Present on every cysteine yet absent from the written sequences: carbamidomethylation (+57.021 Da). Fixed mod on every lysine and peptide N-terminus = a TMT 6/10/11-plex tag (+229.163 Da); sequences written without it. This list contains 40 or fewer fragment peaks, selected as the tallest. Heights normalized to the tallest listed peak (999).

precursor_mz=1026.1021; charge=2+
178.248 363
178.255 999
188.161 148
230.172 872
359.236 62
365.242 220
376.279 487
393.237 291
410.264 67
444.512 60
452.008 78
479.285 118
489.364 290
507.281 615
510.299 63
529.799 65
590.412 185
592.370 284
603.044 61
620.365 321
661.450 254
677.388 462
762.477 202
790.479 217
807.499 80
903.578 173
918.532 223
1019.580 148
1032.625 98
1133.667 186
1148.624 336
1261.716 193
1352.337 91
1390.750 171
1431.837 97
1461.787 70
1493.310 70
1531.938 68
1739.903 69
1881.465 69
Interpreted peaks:
376.279 y1 +K
489.364 y2 +L
590.412 y3 +T
661.450 y4 +A
903.578 y6 +LE
1032.625 y7 +E
1133.667 y8 +T
1431.837 y11 +GLQ
393.237 b1 +Y
507.281 b2 +N
620.365 b3 +L
677.388 b4 +G
790.479 b5 +L
918.532 b6 +Q
1019.580 b7 +T
1148.624 b8 +E
1261.716 b9 +L
1390.750 b10 +E
1461.787 b11 +A
365.242 a1
479.285 a2
592.370 a3
762.477 a5
230.172 intact tag
Top hit: YNLGLQTELEATLK
Confidence in the match: 99%
Molecular formula: C87[13C]8H157N19[15N]2O28
Theoretical neutral mass: 2050.1716 Da
Precursor mass error: +8.8 ppm
Share of listed intensity explained: 73%
Backbone bonds with an ion: 13 of 13
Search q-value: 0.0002
Protein: Flagellar M-ring protein (Dhaf_4150, B8FTR6)
Precursor neutral mass: 2050.190 Da
Order not shown by the fragments: none

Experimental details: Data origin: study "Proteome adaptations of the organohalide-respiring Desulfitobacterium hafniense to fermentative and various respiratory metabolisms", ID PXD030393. The sample was taken from Desulfitobacterium hafniense DCB-2. The sample: strain: DCB-2; material: cells; extract: OFF-Gel peptide fraction; fraction: 02. Digestion was done with trypsin. Instrument: Orbitrap Fusion Lumos; fragmentation: HCD.